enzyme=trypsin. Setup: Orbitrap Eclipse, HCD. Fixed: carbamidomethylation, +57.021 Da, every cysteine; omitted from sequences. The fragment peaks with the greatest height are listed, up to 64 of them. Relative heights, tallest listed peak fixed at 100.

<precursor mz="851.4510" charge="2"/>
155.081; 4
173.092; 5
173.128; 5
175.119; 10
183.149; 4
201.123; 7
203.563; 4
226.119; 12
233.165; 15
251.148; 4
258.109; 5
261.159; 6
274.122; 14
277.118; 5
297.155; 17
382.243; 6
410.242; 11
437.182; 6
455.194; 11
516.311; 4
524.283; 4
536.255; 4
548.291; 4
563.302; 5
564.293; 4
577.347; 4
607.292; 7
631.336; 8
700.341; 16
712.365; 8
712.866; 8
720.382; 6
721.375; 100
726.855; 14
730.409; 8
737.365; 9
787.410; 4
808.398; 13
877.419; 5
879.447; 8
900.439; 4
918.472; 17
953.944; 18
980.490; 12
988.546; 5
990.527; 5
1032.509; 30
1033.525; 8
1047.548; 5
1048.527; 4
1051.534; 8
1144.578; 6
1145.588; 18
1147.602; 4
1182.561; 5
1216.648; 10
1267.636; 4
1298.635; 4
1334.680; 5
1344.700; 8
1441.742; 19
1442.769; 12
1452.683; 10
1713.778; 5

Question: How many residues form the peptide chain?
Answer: The peptide is 16 residues long.

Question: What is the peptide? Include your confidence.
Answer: FIPGAALNGMVDLLDR (prob. 99%)

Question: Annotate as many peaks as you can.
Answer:
| m/z | ion |
|---|---|
| 155.08 | int PG |
| 175.12 | y1 |
| 226.12 | int PGA |
| 233.17 | a2 |
| 261.16 | b2 |
| 297.16 | int PGAA |
| 516.31 | y4 |
| 524.28 | int PGAALN |
| 564.29 | y10-H2O++ |
| 631.34 | y5 |
| 712.37 | y14-H2O++ |
| 712.87 | y14-NH3++ |
| 721.38 | y14++ |
| 730.41 | y6 |
| 918.47 | y8 |
| 1032.51 | y9 |
| 1145.59 | y10 |
| 1216.65 | y11 |
| 1344.70 | y13 |
| 1441.74 | y14 |

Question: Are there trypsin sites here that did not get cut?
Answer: Missed cleavages: none.

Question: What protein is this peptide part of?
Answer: Isoleucine--tRNA ligase, mitochondrial (Iars2, A0A8C2MXZ6), residues 501 to 516 (shared; other genes: 1).

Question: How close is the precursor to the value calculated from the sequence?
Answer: Calculated m/z 851.4533 implies an error of -2.7 ppm.